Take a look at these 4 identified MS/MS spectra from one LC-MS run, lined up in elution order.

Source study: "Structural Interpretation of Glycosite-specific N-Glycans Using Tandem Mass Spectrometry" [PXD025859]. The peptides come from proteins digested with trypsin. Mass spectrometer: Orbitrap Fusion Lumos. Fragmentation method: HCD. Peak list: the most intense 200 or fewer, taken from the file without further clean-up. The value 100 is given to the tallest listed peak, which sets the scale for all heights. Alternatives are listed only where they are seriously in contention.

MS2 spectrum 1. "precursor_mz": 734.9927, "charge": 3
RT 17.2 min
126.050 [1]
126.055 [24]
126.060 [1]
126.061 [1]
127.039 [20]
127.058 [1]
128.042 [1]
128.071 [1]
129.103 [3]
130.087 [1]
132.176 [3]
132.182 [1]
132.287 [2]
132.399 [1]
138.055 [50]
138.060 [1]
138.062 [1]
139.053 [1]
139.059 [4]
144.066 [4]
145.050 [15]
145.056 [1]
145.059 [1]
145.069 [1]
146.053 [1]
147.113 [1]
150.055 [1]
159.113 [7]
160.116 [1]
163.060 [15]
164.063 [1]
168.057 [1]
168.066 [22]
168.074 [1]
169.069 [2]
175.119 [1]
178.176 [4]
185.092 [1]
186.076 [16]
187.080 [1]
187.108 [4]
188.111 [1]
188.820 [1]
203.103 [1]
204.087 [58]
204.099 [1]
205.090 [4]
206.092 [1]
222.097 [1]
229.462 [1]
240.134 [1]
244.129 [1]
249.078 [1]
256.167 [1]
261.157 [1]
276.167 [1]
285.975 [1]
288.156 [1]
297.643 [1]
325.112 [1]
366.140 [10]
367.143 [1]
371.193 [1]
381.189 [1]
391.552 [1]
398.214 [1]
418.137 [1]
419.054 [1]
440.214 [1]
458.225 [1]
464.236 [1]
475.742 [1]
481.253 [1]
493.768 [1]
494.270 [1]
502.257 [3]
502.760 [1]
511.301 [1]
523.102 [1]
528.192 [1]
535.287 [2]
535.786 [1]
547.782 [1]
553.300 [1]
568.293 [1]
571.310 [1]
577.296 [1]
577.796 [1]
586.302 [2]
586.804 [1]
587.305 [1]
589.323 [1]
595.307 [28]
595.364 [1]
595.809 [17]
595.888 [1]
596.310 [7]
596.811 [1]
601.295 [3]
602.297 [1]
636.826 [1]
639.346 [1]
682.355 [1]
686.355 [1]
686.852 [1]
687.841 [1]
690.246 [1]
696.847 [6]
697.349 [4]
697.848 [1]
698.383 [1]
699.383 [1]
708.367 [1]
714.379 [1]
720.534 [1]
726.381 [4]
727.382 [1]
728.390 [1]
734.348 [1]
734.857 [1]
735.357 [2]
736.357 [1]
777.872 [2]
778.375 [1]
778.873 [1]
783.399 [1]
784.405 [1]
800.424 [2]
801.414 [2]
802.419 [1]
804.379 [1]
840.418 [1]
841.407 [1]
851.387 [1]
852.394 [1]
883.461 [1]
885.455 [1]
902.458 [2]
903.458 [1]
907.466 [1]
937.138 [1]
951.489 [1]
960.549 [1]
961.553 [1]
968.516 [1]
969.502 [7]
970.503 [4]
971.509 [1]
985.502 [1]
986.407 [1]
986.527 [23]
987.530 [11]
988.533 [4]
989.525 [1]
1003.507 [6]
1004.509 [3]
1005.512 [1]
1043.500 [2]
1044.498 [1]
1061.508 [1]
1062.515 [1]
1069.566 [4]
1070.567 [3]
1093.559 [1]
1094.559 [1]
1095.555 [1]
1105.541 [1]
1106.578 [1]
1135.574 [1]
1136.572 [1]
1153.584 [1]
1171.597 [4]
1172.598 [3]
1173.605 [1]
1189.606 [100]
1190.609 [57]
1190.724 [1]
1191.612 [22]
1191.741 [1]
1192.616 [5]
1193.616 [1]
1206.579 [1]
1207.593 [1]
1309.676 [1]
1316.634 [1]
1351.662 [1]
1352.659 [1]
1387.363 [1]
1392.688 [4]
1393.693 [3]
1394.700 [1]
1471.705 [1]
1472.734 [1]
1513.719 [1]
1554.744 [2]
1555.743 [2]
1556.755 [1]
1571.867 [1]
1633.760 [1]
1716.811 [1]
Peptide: SVTTSLHN(HexNAc2Hex5)K (0.90)
PTMs: an N-glycan of composition HexNAc2Hex5 on N8
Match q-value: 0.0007
Peak labels:
Y1	1189.61
ox HexNAc	204.09
Y1 isotope	1190.61
ox HexNAc fragment	138.06
Y1++	595.31
Y0	986.53
ox HexNAc-2H2O	168.07
Y1 2nd isotope	1191.61
Y1++ isotope	595.81
ox HexNAc-H2O	186.08
Y0 isotope	987.53
ox HexHexNAc	366.14
a2	159.11
Y1++ 2nd isotope	596.31
Y2++	696.85
Y1 3rd isotope	1192.62
ox HexNAc isotope	205.09
Y2	1392.69
Y2++ isotope	697.35
Y0 2nd isotope	988.53
b2	187.11
ox HexNAc fragment	144.07
b7	726.38
y1-H2O	129.10
Y2 isotope	1393.69
ox HexNAc-2H2O isotope	169.07
y7	800.42
Y3 isotope	1555.74
Y3	1554.74
Y3++	777.87
ox HexHexNAc isotope	367.14
Y1++ 3rd isotope	596.81
ox HexNAc-H2O isotope	187.08
Y2 2nd isotope	1394.70
y7-NH3	783.40
ox Hex2HexNAc	528.19
Y2++ 2nd isotope	697.85
Y0++	493.77
Y3++ isotope	778.38
b7 isotope	727.38
a7	698.38
Y0++ isotope	494.27
Y3++ 2nd isotope	778.87
y7-NH3 isotope	784.41
ox HexNAc 2nd isotope	206.09
Y3 2nd isotope	1556.76
int TT-H2O	185.09
b7 2nd isotope	728.39
a2 isotope	160.12
int TT	203.10
b2 isotope	188.11

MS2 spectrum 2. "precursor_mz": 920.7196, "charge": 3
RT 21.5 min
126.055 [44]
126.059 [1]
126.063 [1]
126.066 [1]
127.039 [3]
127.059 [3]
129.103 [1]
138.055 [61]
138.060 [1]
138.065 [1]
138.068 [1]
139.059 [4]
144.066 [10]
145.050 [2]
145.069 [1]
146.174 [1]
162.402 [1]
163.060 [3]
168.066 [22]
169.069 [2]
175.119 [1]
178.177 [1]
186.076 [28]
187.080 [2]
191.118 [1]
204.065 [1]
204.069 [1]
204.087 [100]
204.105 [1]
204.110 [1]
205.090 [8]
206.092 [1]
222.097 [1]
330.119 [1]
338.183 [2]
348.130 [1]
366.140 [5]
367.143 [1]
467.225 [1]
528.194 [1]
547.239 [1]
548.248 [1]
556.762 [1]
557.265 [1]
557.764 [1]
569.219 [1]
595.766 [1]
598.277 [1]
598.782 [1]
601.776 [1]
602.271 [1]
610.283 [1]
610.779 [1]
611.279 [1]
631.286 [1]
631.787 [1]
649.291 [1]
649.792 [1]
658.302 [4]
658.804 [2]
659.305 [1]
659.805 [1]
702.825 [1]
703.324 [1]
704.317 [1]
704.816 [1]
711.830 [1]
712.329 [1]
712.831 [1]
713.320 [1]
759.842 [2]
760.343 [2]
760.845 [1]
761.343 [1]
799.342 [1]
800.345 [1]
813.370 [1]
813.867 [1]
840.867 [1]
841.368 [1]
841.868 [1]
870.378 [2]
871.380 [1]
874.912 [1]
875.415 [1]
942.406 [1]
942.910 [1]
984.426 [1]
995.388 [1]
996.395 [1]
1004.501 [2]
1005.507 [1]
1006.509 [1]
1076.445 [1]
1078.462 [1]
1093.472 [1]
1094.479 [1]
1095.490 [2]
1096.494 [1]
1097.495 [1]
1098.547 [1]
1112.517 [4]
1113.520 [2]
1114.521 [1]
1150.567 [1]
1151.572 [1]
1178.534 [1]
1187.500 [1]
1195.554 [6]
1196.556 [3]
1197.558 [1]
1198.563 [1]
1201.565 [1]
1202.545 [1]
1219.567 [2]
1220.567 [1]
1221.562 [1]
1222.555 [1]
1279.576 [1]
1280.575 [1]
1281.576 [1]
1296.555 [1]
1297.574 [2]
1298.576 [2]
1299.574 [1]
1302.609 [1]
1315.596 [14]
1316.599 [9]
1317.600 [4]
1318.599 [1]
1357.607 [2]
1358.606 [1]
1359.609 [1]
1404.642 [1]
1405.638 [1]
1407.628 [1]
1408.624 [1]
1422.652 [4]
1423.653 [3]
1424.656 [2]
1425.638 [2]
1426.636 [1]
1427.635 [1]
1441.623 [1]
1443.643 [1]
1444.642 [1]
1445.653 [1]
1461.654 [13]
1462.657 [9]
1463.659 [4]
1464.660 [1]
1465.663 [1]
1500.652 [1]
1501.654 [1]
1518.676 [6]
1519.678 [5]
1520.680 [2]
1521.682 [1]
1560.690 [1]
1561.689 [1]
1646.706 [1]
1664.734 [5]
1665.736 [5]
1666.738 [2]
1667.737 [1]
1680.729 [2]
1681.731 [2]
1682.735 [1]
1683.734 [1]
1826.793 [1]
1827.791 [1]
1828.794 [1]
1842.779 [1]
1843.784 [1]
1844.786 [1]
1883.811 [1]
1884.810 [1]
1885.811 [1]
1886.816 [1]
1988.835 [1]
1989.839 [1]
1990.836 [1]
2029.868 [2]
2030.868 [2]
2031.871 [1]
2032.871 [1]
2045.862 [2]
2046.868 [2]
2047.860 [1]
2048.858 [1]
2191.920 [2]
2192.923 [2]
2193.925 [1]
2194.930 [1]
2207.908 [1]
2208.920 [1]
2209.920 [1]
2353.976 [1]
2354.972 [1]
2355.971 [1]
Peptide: KN(HexNAc5Hex3Fuc1)ASNMEYR (0.90)
PTMs: an N-glycan of composition HexNAc5Hex3Fuc1 on N2
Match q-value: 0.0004
Peak labels:
ox HexNAc	204.09
ox HexNAc fragment	138.06
ox HexNAc-H2O	186.08
ox HexNAc-2H2O	168.07
Y1	1315.60
Y1+Fuc	1461.65
ox HexNAc fragment	144.07
Y1 isotope	1316.60
Y1+Fuc isotope	1462.66
ox HexNAc isotope	205.09
Y2	1518.68
Y2+Fuc	1664.73
Y2+Fuc isotope	1665.74
ox HexHexNAc	366.14
Y2 isotope	1519.68
Y1++	658.30
Y1+Fuc 2nd isotope	1463.66
Y0	1112.52
Y1 2nd isotope	1317.60
Y0 isotope	1113.52
Y1++ isotope	658.80
Y2+Fuc 2nd isotope	1666.74
ox HexNAc-H2O isotope	187.08
Y3	1680.73
Y2 2nd isotope	1520.68
y2	338.18
Y2++	759.84
ox HexNAc-2H2O isotope	169.07
Y3 isotope	1681.73
Y2++ isotope	760.34
y7	870.38
Y1+Fuc 3rd isotope	1464.66
Y1 3rd isotope	1318.60
Y0++	556.76
ox HexNAc 2nd isotope	206.09
Y3 2nd isotope	1682.74
Y1++ 2nd isotope	659.31
Y0 2nd isotope	1114.52
Y2+Fuc 3rd isotope	1667.74
Y2++ 2nd isotope	760.85
Y2 3rd isotope	1521.68
Y0++ isotope	557.27
ox HexNAc fragment isotope	145.07
ox HexHexNAc isotope	367.14
y7 isotope	871.38
Y0++ 2nd isotope	557.76
Y1++ 3rd isotope	659.81
Y2++ 3rd isotope	761.34
Y3 3rd isotope	1683.73

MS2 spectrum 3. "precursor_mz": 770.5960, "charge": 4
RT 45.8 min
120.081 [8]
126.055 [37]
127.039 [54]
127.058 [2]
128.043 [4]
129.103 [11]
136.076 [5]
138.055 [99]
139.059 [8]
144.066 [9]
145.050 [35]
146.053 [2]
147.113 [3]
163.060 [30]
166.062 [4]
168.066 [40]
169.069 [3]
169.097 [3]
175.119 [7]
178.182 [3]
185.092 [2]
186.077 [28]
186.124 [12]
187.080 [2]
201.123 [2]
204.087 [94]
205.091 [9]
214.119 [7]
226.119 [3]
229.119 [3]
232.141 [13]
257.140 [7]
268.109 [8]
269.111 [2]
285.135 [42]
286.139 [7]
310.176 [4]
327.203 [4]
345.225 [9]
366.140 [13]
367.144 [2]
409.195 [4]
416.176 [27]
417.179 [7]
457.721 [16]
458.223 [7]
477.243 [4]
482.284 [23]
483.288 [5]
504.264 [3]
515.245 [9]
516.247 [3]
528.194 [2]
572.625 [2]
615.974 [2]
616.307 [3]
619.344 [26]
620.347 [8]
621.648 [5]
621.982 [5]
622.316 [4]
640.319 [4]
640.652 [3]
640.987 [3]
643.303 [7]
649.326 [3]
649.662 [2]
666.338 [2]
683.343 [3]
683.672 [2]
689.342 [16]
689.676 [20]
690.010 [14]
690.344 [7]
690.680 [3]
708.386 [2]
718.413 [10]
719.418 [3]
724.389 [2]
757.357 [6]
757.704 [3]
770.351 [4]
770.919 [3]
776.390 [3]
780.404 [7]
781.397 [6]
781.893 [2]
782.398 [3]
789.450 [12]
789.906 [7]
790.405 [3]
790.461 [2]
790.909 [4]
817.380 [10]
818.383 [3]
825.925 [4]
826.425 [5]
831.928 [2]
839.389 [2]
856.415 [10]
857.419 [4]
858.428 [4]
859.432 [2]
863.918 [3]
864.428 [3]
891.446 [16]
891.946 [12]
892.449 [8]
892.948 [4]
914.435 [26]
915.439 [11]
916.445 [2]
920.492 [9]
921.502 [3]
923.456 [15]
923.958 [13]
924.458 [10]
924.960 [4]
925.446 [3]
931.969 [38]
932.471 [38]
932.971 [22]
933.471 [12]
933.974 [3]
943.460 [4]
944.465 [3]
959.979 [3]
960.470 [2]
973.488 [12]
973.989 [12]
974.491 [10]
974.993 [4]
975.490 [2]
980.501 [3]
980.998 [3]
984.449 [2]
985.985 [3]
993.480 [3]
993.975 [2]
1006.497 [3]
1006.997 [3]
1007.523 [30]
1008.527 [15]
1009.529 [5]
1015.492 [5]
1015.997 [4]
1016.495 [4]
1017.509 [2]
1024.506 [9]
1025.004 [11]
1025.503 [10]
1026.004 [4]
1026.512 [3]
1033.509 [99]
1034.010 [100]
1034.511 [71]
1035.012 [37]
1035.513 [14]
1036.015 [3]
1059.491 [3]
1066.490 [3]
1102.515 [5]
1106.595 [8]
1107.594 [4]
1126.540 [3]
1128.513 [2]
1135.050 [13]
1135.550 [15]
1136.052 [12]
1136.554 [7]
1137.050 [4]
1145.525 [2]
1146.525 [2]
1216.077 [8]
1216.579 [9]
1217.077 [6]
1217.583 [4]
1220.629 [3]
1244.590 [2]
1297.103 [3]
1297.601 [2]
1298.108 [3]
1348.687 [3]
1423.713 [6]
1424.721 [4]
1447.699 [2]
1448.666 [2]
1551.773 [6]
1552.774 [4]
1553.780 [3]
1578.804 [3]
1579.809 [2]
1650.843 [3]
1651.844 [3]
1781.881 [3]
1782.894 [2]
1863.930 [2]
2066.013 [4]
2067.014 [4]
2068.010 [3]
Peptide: FHMVQN(HexNAc2Hex5)VSMAVHHIGR (0.90)
PTMs: an N-glycan of composition HexNAc2Hex5 on N6
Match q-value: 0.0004
Peak labels:
Y1++ isotope	1034.01
ox HexNAc fragment	138.06
Y1++	1033.51
ox HexNAc	204.09
Y1++ 2nd isotope	1034.51
b2	285.14
ox HexNAc-2H2O	168.07
Y0++ isotope	932.47
Y0++	931.97
Y1++ 3rd isotope	1035.01
y9	1007.52
ox HexNAc-H2O	186.08
b3	416.18
y5	619.34
y4	482.28
Y0++ 2nd isotope	932.97
Y1+++ isotope	689.68
Y1+++	689.34
y9 isotope	1008.53
Y2++ isotope	1135.55
Y1+++ 2nd isotope	690.01
ox HexHexNAc	366.14
Y2++	1135.05
y2	232.14
y7	789.45
Y0++ 3rd isotope	933.47
Y2++ 2nd isotope	1136.05
int NV-CO	186.12
b7	856.42
y6	718.41
y3	345.23
ox HexNAc isotope	205.09
ox HexNAc fragment	144.07
Y3++ isotope	1216.58
b4	515.25
y8	920.49
immonium F	120.08
y10	1106.60
y5 isotope	620.35
ox HexNAc fragment isotope	139.06
Y3++	1216.08
Y1+++ 3rd isotope	690.34
b3 isotope	417.18
a2	257.14
Y2++ 3rd isotope	1136.55
y14++	789.91
b2 isotope	286.14
int NV	214.12
y1	175.12
b5	643.30
y14-NH3++	781.40
Y3++ 2nd isotope	1217.08
y9 2nd isotope	1009.53
y4 isotope	483.29
Y0+++ isotope	621.98
Y0+++	621.65
y5++	310.18
y14++ 2nd isotope	790.91
y10 isotope	1107.59
b7 isotope	857.42
Y3++ 3rd isotope	1217.58
Y1	2066.01
Y1 isotope	2067.01
b7 2nd isotope	858.43
Y0+++ 2nd isotope	622.32
y8 isotope	921.50
y14++ isotope	790.41
ox HexNAc-2H2O isotope	169.07
y12	1348.69
y6 isotope	719.42
b4 isotope	516.25
y14	1578.80
y9++	504.26
Y4++	1297.10
y11	1220.63
Y1 2nd isotope	2068.01
Y4++ 2nd isotope	1298.11
y14-NH3++ 2nd isotope	782.40
Y4++ isotope	1297.60
y14-NH3++ isotope	781.89
ox Hex2HexNAc	528.19
y12-NH3++	666.34
b7 3rd isotope	859.43
b11	1244.59
y14 isotope	1579.81
b7-NH3	839.39
ox HexNAc-H2O isotope	187.08
ox HexHexNAc isotope	367.14

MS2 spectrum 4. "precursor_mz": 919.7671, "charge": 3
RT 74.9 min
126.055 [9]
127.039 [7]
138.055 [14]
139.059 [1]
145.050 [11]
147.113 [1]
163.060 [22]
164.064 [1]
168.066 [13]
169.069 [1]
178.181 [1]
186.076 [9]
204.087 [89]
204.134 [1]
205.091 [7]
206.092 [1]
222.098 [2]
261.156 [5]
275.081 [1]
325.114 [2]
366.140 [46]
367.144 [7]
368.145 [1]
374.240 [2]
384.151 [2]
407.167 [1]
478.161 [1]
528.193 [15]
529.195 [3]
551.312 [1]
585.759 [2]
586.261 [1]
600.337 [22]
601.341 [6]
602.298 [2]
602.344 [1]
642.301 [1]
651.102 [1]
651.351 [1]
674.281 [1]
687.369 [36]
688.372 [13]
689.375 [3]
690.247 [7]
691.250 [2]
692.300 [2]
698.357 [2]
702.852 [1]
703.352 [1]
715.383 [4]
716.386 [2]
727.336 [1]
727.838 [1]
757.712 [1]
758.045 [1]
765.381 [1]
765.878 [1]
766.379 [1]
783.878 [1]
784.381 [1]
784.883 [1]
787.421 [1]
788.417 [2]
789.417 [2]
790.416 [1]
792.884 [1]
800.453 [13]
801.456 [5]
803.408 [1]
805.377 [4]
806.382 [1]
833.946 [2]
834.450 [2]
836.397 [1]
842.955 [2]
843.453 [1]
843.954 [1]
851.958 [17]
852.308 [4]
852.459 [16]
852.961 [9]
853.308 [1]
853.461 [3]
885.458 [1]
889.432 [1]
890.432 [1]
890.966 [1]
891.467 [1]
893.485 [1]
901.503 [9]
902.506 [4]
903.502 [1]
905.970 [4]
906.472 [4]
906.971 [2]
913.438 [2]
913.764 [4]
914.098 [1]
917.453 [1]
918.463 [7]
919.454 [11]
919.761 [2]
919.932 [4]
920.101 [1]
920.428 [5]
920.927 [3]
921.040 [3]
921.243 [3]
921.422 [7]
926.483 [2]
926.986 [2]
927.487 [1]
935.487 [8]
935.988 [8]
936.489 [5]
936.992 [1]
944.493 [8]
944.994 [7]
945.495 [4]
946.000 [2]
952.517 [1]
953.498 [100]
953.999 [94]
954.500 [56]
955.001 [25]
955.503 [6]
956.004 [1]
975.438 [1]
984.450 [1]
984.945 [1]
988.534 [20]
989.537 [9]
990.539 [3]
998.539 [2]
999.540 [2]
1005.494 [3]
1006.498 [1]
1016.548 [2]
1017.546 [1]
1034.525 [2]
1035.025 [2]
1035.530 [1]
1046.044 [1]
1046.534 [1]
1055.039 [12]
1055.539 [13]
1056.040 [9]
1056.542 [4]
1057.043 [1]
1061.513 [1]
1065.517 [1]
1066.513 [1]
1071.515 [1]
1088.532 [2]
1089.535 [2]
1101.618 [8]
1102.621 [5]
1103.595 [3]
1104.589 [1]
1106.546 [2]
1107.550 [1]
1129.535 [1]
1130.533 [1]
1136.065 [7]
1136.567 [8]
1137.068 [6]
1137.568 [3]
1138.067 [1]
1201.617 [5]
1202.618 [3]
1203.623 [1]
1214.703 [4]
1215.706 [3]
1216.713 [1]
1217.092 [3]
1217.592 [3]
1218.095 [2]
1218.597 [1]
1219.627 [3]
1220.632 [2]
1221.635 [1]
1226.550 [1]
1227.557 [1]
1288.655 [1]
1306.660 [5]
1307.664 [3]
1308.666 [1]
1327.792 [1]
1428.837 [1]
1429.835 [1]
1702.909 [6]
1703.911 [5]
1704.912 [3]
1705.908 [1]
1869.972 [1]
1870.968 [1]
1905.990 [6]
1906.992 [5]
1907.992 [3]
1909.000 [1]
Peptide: N(HexNAc2Hex4)C(cam)TLLLSTLSPELGGK (0.90)
PTMs: an N-glycan of composition HexNAc2Hex4 on N1 and carbamidomethylation on C2
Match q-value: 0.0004
Peak labels:
Y1++	953.50
Y1++ isotope	954.00
ox HexNAc	204.09
Y1++ 2nd isotope	954.50
ox HexHexNAc	366.14
y7	687.37
Y1++ 3rd isotope	955.00
y6	600.34
y10	988.53
Y0++	851.96
Y0++ isotope	852.46
ox Hex2HexNAc	528.19
ox HexNAc fragment	138.06
Y2++ isotope	1055.54
ox HexNAc-2H2O	168.07
y8	800.45
y7 isotope	688.37
Y2++	1055.04
y10 isotope	989.54
Y0++ 2nd isotope	852.96
Y2++ 2nd isotope	1056.04
y9	901.50
ox HexNAc-H2O	186.08
y11	1101.62
Y3++ isotope	1136.57
Y3++	1136.07
ox HexNAc isotope	205.09
ox HexHexNAc isotope	367.14
y6 isotope	601.34
Y0	1702.91
Y1	1905.99
Y3++ 2nd isotope	1137.07
y8 isotope	801.46
Y0 isotope	1703.91
Y1 isotope	1906.99
y11 isotope	1102.62
y3	261.16
Y2++ 3rd isotope	1056.54
y12	1214.70
b6	715.38
y9 isotope	902.51
Y1 2nd isotope	1907.99
ox Hex2HexNAc isotope	529.20
y12 isotope	1215.71
y10 2nd isotope	990.54
Y3++ 3rd isotope	1137.57
Y0++ 3rd isotope	853.46
Y4++	1217.09
Y0 2nd isotope	1704.91
Y4++ isotope	1217.59
y7 2nd isotope	689.38
b9-H2O	998.54
Y4++ 2nd isotope	1218.10
precursor+++	919.76
b5	602.30
b9	1016.55
y4	374.24
b6-NH3	698.36
b9-H2O isotope	999.54
b6 isotope	716.39
y14	1428.84
ox HexHexNAc 2nd isotope	368.15
y1	147.11
Y1 3rd isotope	1909.00
Y4++ 3rd isotope	1218.60
b9 isotope	1017.55
y2	204.13
y12 2nd isotope	1216.71
ox HexNAc fragment isotope	139.06
ox HexNAc-2H2O isotope	169.07
Y0 3rd isotope	1705.91
ox HexNAc 2nd isotope	206.09
y14 isotope	1429.84
y9 2nd isotope	903.50
precursor+++ isotope	920.10
y6 2nd isotope	602.34